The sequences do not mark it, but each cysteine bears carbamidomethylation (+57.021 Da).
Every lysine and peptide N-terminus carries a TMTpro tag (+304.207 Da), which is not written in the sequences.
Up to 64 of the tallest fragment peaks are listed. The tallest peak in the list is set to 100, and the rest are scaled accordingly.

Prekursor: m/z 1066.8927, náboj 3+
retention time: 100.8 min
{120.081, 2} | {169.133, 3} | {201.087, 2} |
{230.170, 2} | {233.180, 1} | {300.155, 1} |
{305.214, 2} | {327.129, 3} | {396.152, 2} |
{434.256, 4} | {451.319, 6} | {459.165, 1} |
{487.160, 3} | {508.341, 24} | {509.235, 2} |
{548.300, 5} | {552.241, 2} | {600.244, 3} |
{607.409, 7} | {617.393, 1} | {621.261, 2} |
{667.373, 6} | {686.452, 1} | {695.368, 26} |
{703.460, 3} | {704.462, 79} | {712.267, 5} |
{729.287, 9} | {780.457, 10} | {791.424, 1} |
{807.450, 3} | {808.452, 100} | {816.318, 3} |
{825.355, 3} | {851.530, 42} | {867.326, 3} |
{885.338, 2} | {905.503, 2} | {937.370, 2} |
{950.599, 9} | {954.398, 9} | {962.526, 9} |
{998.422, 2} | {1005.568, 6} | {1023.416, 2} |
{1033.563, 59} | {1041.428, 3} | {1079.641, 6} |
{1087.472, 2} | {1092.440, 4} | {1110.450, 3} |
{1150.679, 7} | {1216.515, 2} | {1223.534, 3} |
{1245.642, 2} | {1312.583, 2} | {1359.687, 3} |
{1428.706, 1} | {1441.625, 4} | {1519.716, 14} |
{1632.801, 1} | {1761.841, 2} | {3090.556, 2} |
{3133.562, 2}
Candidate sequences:
1. ENFLPGAPDNCLESSLAEVFPVGK [confident, 99%]
Intensity explained: 85% | Backbone bonds with an ion: 20 of 23 | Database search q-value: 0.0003 | From protein: Fructose-2,6-bisphosphatase TIGAR (Tigar, A0A0G2K8S8) | Position in protein: 151-174 | Neutral mass: 3197.656 Da
Peak annotations: b(4) at 808.452 | y(4) at 704.462 | b(7) at 1033.563 | y(5) at 851.530 | b(3) at 695.368 | y(2) at 508.341 | b(11) at 1519.716 | a(4) at 780.457 | b(6) at 962.526 | internal PDNCLE at 729.287 | y(6) at 950.599 | y(8) at 1150.679 | y(3) at 607.409 | a(3) at 667.373 | a(7) at 1005.568 | y(7) at 1079.641 | y(1) at 451.319 | b(2) at 548.300 | b(1) at 434.256 | internal PDNC at 487.160 | internal PDNCL at 600.244 | internal PDN at 327.129 | b(10) at 1359.687 | b(9) at 1245.642 | tag ion at 305.214 | b(5) at 905.503 | Imm-F at 120.081 | internal AE at 201.087 | b(13) at 1761.841 | internal PGAPDN at 552.241 | y(4)-18 at 686.452 | internal AEV at 300.155 | b(4)-17 at 791.424 | b(12) at 1632.801

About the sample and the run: Derived from Rattus norvegicus. Proteins were proteolysed with trypsin. Which instrument? Q Exactive HF.